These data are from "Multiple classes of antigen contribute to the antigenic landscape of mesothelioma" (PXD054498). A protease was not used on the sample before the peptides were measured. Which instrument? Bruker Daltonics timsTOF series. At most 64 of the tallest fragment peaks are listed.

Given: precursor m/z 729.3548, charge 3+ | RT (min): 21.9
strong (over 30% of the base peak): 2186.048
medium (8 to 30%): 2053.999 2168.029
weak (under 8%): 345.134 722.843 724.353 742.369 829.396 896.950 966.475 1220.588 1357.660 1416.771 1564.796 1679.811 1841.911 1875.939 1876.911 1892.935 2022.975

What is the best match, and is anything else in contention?
YETIDKELIDHSPKATPDN (99%)

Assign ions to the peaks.
y3 = 345.134, b12(2+) = 722.843, y7-18 = 724.353, y7 = 742.369, y8 = 829.396, y16(2+) = 896.950, y9 = 966.475, b10 = 1220.588, b11 = 1357.660, y14 = 1564.796, y15 = 1679.811, b16 = 1841.911, y17-18 = 1875.939, y17-17 = 1876.911, y18 = 2022.975, b18 = 2053.999, prec = 2186.048